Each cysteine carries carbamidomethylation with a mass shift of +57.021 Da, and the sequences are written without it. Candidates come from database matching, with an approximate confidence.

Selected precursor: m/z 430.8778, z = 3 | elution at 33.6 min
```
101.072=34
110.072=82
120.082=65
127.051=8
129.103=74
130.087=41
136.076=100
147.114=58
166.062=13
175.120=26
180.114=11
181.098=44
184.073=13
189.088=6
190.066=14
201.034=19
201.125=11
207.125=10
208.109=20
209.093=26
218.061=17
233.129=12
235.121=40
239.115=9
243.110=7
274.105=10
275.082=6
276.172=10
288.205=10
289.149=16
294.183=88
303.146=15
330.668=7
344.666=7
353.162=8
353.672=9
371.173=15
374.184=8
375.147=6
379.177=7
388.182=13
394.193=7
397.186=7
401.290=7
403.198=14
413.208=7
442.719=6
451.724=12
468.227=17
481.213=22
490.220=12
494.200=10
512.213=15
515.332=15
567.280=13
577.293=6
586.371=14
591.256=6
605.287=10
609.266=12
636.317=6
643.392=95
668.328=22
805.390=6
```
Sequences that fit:
#1 QPYPHTSADFK (confidence 0.99)
Chemical formula: C59H83N15O18 | Precursor error: +5.8 ppm | From protein: Acetyl-CoA hydrolase (ACH1, P83773) | Location: 200-210 | Protein's organism: Candida albicans | Neutral mass: 1289.612 Da
Ions assigned: a1 at 101.072, Imm-H at 110.072, Imm-F at 120.082, y1-H2O at 129.103, y1-NH3 at 130.087, Imm-Y at 136.076, y1 at 147.114, internal TS at 189.088, internal PH-CO at 207.125, b2-H2O at 208.109, b2-NH3 at 209.093, internal PH at 235.121, internal HT at 239.115, internal SAD at 274.105, y2-H2O at 276.172, y2 at 294.183, b5-H2O++ at 303.146, b6-H2O++ at 353.672, b3-H2O at 371.173, y7-H2O++ at 394.193, b7-H2O++ at 397.186, y7++ at 403.198, y8-H2O++ at 442.719, y8++ at 451.724, b4-H2O at 468.227, b9-H2O++ at 490.220, y5 at 567.280, b5-H2O at 605.287, internal PHTSAD at 609.266, y6 at 668.328, y7 at 805.390
Probably co-isolated: GCGANILR (2+, m/z 430.73): y1 at 175.120, b2 at 218.061, b3 at 275.082, y2 at 288.205, y3 at 401.290, y4 at 515.332, y5 at 586.371, y6 at 643.392

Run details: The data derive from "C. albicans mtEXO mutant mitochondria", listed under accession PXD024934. Origin (species): Candida albicans. Recorded for this sample: material: isolated mitochondria; extract: FASP trypsin digest. The digestion used trypsin. The instrument in this experiment was LTQ Orbitrap Elite; ions were fragmented by HCD.